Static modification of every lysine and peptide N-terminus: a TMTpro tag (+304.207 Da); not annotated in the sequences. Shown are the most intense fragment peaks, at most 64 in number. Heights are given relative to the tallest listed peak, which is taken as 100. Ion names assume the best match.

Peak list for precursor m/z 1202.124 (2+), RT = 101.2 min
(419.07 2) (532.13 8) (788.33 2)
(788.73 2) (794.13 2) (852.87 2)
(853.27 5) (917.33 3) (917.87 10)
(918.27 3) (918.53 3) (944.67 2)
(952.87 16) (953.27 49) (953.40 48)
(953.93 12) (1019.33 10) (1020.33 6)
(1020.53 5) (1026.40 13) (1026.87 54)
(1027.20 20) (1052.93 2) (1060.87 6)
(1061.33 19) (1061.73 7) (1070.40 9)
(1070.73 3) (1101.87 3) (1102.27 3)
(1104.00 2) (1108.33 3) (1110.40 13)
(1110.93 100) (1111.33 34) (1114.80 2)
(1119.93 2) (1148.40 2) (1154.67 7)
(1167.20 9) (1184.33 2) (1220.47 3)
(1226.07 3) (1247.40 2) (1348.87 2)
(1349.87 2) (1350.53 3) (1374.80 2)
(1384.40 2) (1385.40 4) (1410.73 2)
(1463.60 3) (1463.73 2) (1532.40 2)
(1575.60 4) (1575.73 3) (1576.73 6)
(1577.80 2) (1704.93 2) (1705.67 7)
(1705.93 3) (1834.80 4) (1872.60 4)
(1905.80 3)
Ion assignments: 419.07: b1, 532.13: b2, 1019.33: b6, 1020.33: b6 iso1, 1220.47: b8, 1575.60: b11
Peptide call: NLPQYVSNELLEEAFSVF
Confidence in the match: 90%
Could also be: nothing close
Chemical formula: C105[13C]7H168N22[15N]2O34
Calculated mass: 2402.2330 Da
Explained intensity: 6%
Bond coverage: 5 of 17
Cleavage: one end was not made by the enzyme

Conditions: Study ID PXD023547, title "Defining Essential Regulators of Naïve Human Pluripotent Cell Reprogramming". The sample was obtained from Homo sapiens. Conditions of this sample: material: pluripotent stem cell chromatin; extract: anti-PCGF3+5 chromatin immunoprecipitation (RIME). The protease used was trypsin. MS/MS on Orbitrap Fusion Lumos, fragmentation by CID. Low-resolution MS/MS; allow 0.5 m/z on fragment masses.